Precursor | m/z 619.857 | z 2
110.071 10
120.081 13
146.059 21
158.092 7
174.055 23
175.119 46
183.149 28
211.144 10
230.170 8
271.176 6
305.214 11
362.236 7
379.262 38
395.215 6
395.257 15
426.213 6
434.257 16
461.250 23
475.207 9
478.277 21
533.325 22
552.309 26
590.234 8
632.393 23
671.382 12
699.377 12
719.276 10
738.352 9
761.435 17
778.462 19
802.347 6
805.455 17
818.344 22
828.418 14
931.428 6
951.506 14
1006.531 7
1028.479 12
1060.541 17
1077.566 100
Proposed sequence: (+304.21)-EVVEFVGR (confidence 0.95)
Elemental formula: C50[13C]7H92N12[15N]2O16
Calculated mass: 1237.6991 Da
Explained intensity: 31%
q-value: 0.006
Protein match: NLR family member X1 (Nlrx1, Q3TL44)
Location: 521-528
Taxon: Mus musculus
Neutral mass: 1237.699 Da
Order not fixed by the main ion series: F5-G7
Peak assignments: 175.119 [y1] | 461.250 [y4-17] | 632.393 [b3] | 533.325 [b2] | 478.277 [y4] | 761.435 [b4] | 805.455 [y7] | 434.257 [b1] | 120.081 [immonium F] | 305.214 [cleaved tag] | 158.092 [y1-17]

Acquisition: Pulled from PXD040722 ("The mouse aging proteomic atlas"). Sample origin: Mus musculus. Sample conditions: strain: C57BL/6J; genotype: wild type; mixed in run: ages 6, 15, 24 and 30 months. Proteolysis: trypsin. Mass spectrometer: Orbitrap Fusion Lumos.